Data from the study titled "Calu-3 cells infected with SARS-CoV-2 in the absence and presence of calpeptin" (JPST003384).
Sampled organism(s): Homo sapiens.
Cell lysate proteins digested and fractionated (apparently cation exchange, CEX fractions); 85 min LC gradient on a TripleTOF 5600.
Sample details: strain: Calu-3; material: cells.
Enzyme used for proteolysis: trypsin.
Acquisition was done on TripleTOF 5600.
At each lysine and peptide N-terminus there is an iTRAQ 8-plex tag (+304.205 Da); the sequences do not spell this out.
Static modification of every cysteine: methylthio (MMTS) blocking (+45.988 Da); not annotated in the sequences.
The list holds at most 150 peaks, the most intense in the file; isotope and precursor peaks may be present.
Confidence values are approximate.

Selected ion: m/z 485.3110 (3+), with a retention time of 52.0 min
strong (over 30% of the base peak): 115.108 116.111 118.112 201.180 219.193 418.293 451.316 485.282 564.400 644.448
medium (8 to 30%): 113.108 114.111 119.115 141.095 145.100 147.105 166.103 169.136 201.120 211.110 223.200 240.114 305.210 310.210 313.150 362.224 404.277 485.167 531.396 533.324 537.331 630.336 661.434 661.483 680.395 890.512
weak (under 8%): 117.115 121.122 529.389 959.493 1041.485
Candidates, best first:
1. LDFLPLK [high]
PTMs: only the fixed ones
Calculated mass: 1452.9166 Da
Precursor mass error: -3.7 ppm
Share of listed intensity explained: 46%
Cleavages seen: 5 of 6
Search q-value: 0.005
Observed mass: 1452.911 Da
Ion assignments: 451.316 [y(1)], 564.400 [y(2)], 418.293 [b(1)], 533.324 [b(2)], 680.395 [b(3)], 890.512 [b(5)], 305.210 [cleaved tag], 113.108 [reporter], 114.111 [reporter], 115.108 [reporter], 116.111 [reporter], 117.115 [reporter], 118.112 [reporter], 119.115 [reporter], 121.122 [reporter]